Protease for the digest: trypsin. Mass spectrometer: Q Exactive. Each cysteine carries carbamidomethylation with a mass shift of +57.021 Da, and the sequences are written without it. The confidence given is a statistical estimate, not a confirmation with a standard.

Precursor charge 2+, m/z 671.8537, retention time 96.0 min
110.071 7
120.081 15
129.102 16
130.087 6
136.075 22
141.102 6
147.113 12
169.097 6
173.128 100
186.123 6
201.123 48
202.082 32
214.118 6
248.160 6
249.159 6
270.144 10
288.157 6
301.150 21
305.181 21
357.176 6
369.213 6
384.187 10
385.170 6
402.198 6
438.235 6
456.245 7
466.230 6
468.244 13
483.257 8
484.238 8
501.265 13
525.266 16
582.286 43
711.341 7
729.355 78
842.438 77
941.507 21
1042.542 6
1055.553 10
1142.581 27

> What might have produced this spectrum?
#1 SLSNVIFGGYGTK | very high

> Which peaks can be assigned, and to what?
a2: 173.128
y7: 729.355
y8: 842.438
b2: 201.123
y6: 582.286
internal SN: 202.082
y11: 1142.581
Y immonium: 136.075
internal SNV: 301.150
y3: 305.181
y9: 941.507
y1-H2O: 129.102
y5: 525.266
F immonium: 120.081
b5: 501.265
y4: 468.244
y1: 147.113
y10: 1055.553
b4-H2O: 384.187
b3-H2O: 270.144
b5-NH3: 484.238
b5-H2O: 483.257
y7-H2O: 711.341
b4-NH3: 385.170
y2: 248.160
b3: 288.157
internal NV-CO: 186.123
b4: 402.198
y1-NH3: 130.087
internal NV: 214.118

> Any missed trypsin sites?
The peptide contains none.

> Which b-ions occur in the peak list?
b2, b3, b4 and b5.

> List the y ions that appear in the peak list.
y1, y2, y3, y4, y5, y6, y7, y8, y9, y10 and y11.

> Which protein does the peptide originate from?
proton-translocating NAD(P)(+) transhydrogenase (MEDL_67650, A0A8S3VGK0), residues 182 to 194.